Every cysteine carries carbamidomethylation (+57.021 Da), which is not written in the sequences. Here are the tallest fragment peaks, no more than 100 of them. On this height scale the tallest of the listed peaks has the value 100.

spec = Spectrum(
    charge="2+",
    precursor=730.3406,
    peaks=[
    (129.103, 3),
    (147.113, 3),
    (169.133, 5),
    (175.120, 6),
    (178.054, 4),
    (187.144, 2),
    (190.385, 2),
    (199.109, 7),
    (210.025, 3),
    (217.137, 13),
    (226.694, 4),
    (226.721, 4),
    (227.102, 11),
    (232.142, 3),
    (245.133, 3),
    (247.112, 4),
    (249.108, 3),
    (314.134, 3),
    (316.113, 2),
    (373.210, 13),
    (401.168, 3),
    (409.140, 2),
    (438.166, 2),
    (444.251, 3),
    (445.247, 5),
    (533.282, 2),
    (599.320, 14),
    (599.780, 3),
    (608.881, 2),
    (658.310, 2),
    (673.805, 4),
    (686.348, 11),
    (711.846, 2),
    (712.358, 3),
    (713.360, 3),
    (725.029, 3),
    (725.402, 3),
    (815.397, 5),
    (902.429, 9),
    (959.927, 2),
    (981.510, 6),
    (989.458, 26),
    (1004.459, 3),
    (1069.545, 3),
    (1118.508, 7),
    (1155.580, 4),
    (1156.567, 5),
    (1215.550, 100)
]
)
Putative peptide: IMPESSESPPTER (0.99)
Chemical formula: C60H98N16O24S
Theoretical neutral mass: 1458.6661 Da
Backbone bonds with an ion: 9 of 12
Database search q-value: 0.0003
Order not shown by the fragments: P9-E12
Identified fragments:
175.120 y1
599.320 y5
686.348 y6
815.397 y7
902.429 y8
989.458 y9
1118.508 y10
1215.550 y11
673.805 y12 2+
245.133 b2
217.137 a2
199.109 int. PT
227.102 int. PE
314.134 int. PES
401.168 int. PESS

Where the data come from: Species of origin: Homo sapiens. Conditions of this sample: material: cell lysate immunoprecipitate; genotype: USP20-Flag overexpression; treatment: anti-Flag (USP20-Flag) pull-down. Proteins were digested with trypsin. Tandem mass spectra were obtained on Orbitrap Exploris 480. Note that fragments of known charge are reported as if singly charged.